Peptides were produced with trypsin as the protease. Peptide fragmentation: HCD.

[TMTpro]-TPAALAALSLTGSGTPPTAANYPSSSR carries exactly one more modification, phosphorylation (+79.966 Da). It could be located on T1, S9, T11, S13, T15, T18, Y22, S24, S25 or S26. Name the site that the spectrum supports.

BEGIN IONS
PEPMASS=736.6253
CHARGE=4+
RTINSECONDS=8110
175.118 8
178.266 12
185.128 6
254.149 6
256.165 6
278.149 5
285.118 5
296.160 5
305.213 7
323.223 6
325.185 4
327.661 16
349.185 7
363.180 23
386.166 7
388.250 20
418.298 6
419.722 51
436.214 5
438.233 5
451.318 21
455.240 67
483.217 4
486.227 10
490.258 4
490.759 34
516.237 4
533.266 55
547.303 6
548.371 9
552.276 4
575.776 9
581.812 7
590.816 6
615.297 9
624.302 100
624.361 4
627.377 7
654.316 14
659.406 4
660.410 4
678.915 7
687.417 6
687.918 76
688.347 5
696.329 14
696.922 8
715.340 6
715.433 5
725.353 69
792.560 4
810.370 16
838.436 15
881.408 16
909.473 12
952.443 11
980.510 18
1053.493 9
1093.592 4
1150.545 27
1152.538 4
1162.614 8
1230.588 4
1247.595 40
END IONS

T1 is the site: [TMTpro]-T[Phospho]PAALAALSLTGSGTPPTAANYPSSSR. For b4 at 725.353, b5 at 838.436 and b7 at 980.510, T1 gives a match and placement on S9 gives none. The modification must be on T1, not on T11, to fit b4 at 725.353, b5 at 838.436 and b7 at 980.510. ion(s): b4 at 725.353, b5 at 838.436 and b7 at 980.510 | fits: T1 | does not fit: S13.

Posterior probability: 0.99
Fragment annotation: 175.118 is y1; 185.128 is int(AL); 256.165 is int(AAL); 278.149 is int(TPP-H2O); 296.160 is int(TPP); 305.213 is cleaved tag; 349.185 is y3; 436.214 is y4; 438.233 is int(PPTAA); 486.227 is b1; 516.237 is y5-NH3; 533.266 is y5; 552.276 is int(PPTAAN); 575.776 is y11++; 615.297 is y12-H2O++; 624.302 is y12++; 627.377 is b4-H3PO4; 654.316 is b3; 696.329 is y6; 725.353 is b4; 810.370 is y7; 838.436 is b5; 881.408 is y8; 909.473 is b6; 952.443 is y9; 980.510 is b7; 1053.493 is y10; 1093.592 is b8; 1150.545 is y11; 1162.614 is b9-H2O; 1247.595 is y12